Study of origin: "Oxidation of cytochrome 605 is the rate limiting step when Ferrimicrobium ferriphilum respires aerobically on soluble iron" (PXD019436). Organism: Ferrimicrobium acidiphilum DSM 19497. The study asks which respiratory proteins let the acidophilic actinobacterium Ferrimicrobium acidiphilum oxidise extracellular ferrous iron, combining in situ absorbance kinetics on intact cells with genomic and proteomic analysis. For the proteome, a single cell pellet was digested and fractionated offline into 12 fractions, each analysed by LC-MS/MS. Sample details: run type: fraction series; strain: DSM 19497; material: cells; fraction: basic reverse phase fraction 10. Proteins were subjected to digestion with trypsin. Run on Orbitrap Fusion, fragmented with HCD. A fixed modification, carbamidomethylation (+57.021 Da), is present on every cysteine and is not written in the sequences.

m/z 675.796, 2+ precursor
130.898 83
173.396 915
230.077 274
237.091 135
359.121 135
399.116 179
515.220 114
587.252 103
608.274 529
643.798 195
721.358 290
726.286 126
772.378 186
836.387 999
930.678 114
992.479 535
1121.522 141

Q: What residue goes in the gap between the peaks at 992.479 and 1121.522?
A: gap=129.043; residue=glutamate (E); residue mass=129.043

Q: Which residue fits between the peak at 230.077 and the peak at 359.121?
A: They sit 129.044 apart, and that matches glutamate (E) (residue mass 129.043).

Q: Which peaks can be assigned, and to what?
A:
| m/z | ion |
|---|---|
| 230.077 | b2 |
| 237.091 | y2 |
| 359.121 | b3 |
| 399.116 | b4-NH3 |
| 608.274 | y6 |
| 643.798 | parent-CH4SO²⁺ |
| 721.358 | y7 |
| 836.387 | y8 |
| 992.479 | y10 |
| 1121.522 | y11 |

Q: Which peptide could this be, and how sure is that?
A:
- DNEGVDLGADKM(+15.99)A [0.99]

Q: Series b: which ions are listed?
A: b2 and b3.

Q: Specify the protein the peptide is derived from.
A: Chaperone protein DnaK (dnaK, A0A0D8FY77), residues 218 to 230.

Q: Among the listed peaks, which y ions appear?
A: y2, y6, y7, y8, y10 and y11.